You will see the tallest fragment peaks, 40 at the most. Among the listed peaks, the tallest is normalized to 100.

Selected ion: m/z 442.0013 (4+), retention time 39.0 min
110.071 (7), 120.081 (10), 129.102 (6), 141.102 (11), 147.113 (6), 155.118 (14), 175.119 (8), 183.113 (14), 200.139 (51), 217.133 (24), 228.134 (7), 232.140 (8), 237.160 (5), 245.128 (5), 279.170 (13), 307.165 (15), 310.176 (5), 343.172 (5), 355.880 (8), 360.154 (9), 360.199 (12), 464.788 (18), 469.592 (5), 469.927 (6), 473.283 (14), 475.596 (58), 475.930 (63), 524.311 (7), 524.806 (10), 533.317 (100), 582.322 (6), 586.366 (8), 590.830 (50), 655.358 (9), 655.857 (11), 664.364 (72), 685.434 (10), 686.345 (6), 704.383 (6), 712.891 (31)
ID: NILPFDHSRVILQGR
P(correct): 0.99
Could also be: none
Formula: C79H129N25O21 | Theoretical neutral mass: 1763.9795 Da | Precursor mass error: -1.9 ppm | Matched intensity: 85% | Source protein: Tyrosine-protein phosphatase non-receptor type 6 (PTPN6, P29350) | Precursor neutral mass: 1763.976 Da | Order not shown by the fragments: N1-I2, S8-R9
Identified fragments: y1 (175.119); y2 (232.140); y3 (360.199); y4 (473.283); y5 (586.366); y6 (685.434); y8^2+ (464.788); y9^2+ (533.317); y9^3+ (355.880); y10^2+ (590.830); y11^2+ (664.364); y12^2+ (712.891); y12^3+ (475.596); b2 (228.134); y3-NH3 (343.172); y9-H2O^2+ (524.311); y9-NH3^2+ (524.806); y10-NH3^2+ (582.322); y11-H2O^2+ (655.358); y11-NH3^2+ (655.857); y12-NH3^2+ (704.383); a2 (200.139); internal PF-CO (217.133); internal PF (245.128); internal PFD (360.154); imm. H (110.071); imm. F (120.081); y12^3+ M+1 (475.930)

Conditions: Species sampled: Homo sapiens. Cleaved with trypsin. Note that fragmentation was by HCD.